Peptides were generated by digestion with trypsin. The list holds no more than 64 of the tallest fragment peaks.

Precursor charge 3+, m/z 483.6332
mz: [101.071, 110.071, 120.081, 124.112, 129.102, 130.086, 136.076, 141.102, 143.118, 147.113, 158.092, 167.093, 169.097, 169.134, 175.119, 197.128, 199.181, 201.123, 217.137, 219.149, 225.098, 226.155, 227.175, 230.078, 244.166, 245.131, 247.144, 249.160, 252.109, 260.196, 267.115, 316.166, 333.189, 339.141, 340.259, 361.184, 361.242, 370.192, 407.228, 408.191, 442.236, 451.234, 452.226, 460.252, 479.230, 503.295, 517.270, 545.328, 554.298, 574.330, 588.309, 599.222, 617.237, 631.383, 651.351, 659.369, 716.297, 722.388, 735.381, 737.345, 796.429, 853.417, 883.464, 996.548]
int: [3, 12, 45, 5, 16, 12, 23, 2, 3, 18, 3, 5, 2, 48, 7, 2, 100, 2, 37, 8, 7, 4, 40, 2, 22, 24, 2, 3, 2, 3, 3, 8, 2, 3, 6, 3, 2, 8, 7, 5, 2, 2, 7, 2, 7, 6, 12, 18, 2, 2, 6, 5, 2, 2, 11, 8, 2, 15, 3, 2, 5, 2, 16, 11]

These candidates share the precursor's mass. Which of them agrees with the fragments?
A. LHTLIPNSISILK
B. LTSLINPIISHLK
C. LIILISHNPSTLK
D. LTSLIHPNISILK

Candidate C.

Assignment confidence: 99%
Peaks accounted for: imm(H) (110.07) | y1-H2O (129.10) | y1-NH3 (130.09) | y1 (147.11) | a2 (199.18) | b2 (227.18) | y2 (260.20) | int(SHN) (339.14) | b3 (340.26) | y3 (361.24) | y8++ (442.24) | int(ISHN) (452.23) | y5 (545.33) | y6 (659.37) | y7 (796.43) | y8 (883.46) | y9 (996.55)